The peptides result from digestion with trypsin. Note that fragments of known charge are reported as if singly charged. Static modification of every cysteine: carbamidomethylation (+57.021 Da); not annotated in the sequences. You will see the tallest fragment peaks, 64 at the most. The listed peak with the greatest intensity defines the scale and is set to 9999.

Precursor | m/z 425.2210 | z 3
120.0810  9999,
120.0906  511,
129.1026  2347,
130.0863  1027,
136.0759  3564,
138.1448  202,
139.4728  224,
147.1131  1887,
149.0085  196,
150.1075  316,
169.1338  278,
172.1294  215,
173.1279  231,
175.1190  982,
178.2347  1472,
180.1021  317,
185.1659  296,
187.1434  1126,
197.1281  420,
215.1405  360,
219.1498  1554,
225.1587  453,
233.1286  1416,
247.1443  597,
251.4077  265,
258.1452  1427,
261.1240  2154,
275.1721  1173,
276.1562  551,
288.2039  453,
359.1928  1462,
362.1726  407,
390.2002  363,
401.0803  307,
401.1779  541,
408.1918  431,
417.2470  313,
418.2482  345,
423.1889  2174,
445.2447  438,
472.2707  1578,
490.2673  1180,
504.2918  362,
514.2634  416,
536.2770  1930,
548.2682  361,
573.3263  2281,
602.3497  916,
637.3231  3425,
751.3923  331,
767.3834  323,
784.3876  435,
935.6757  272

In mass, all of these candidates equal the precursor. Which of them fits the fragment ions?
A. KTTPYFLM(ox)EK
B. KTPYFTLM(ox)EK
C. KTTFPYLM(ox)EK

Option B, KTPYFTLM(ox)EK. Tally of matched b and y ions: 4 for A, 6 for B and 4 for C.

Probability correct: 0.99
Fragment ions: immonium F 120.0810; immonium Y 136.0759; y1-H2O 129.1026; y5-CH4SO 573.3263; y3 423.1889; PY internal 261.1240; y4 536.2770; y1 147.1131; y3-CH4SO 359.1928; y2-H2O 258.1452; PY-CO internal 233.1286; b4 490.2673; TL-CO internal 187.1434; y1-NH3 130.0863; y2 276.1562; y6 784.3876; PYF internal 408.1918; TL-H2O internal 197.1281; TPY internal 362.1726; TL internal 215.1405